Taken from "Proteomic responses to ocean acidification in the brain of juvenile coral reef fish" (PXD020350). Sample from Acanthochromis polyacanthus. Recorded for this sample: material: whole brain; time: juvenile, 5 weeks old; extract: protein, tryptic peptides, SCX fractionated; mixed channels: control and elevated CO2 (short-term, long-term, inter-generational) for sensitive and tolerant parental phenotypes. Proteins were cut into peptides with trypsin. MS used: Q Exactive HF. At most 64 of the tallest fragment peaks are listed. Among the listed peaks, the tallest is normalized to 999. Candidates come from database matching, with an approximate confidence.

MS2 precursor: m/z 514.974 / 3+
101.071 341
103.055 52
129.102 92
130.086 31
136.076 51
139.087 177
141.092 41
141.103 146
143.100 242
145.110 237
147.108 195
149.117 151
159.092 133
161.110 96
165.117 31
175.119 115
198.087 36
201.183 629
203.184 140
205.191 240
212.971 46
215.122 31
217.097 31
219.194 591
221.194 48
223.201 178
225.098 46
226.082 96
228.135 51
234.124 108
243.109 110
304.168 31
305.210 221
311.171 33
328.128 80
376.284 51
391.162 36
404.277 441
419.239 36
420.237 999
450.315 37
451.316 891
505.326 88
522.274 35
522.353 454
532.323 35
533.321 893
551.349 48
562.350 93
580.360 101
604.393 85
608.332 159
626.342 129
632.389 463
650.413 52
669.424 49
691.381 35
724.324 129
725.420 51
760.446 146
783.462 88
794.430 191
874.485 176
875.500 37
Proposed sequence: [iTRAQ8plex]-DIVQNFAK[iTRAQ8plex]
Confidence: near certain
Chemical formula: C56[13C]14H115N17[15N]2O19; Theoretical neutral mass: 1541.9027 Da; Matched intensity: 46%; Backbone bonds with an ion: 7 of 7; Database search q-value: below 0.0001; Protein match: Coactosin-like protein (A0A3Q1G764); Residues: 103-110
Identified fragments:
101.071 341 imm Q
103.055 52 ?
129.102 92 ?
130.086 31 ?
136.076 51 ?
139.087 177 ?
141.092 41 ?
141.103 146 ?
143.100 242 ?
145.110 237 ?
147.108 195 ?
149.117 151 ?
159.092 133 ?
161.110 96 ?
165.117 31 ?
175.119 115 ?
198.087 36 ?
201.183 629 ?
203.184 140 ?
205.191 240 ?
212.971 46 ?
215.122 31 ?
217.097 31 ?
219.194 591 ?
221.194 48 ?
223.201 178 ?
225.098 46 ?
226.082 96 ?
228.135 51 int VQ
234.124 108 ?
243.109 110 int QN
304.168 31 ?
305.210 221 whole tag
311.171 33 ?
328.128 80 ?
376.284 51 ?
391.162 36 ?
404.277 441 ?
419.239 36 ?
420.237 999 b1
450.315 37 ?
451.316 891 y1
505.326 88 a2
522.274 35 ?
522.353 454 y2
532.323 35 ?
533.321 893 b2
551.349 48 ?
562.350 93 ?
580.360 101 ?
604.393 85 a3
608.332 159 ?
626.342 129 ?
632.389 463 b3
650.413 52 ?
669.424 49 y3
691.381 35 ?
724.324 129 ?
725.420 51 ?
760.446 146 b4
783.462 88 y4
794.430 191 ?
874.485 176 b5
875.500 37 ?